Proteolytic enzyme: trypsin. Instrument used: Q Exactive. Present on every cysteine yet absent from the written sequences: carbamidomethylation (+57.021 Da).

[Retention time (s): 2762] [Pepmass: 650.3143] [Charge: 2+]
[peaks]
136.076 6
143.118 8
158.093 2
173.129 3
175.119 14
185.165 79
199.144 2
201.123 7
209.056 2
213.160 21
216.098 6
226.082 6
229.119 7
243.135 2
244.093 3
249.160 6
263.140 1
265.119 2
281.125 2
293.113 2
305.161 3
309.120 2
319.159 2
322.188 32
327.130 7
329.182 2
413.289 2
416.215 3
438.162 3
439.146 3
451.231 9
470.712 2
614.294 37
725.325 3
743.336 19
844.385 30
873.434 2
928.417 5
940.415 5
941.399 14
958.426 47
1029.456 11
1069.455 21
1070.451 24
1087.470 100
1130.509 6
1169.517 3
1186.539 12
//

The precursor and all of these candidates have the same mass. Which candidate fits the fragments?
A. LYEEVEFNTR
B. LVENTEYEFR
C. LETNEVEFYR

Answer: B
How many b and y ions does each candidate match? 2 for A, 10 for B and 4 for C.

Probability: 99%
Labelled peaks: 1087.470 is y8 | 185.165 is a2 | 958.426 is y7 | 614.294 is y4 | 322.188 is y2 | 844.385 is y6 | 1070.451 is y8-NH3 | 1069.455 is y8-H2O | 213.160 is b2 | 743.336 is y5 | 175.119 is y1 | 941.399 is y7-NH3 | 1186.539 is y9 | 451.231 is y3 | 201.123 is int. VE-CO | 229.119 is int. VE | 216.098 is int. NT | 136.076 is Imm-Y | 226.082 is int. EN-H2O | 940.415 is y7-H2O | 1169.517 is y9-NH3 | 305.161 is y2-NH3 | 725.325 is y5-H2O | 244.093 is int. EN | 470.712 is y7-H2O^2 | 265.119 is int. EY-CO | 293.113 is int. EY | 158.093 is y1-NH3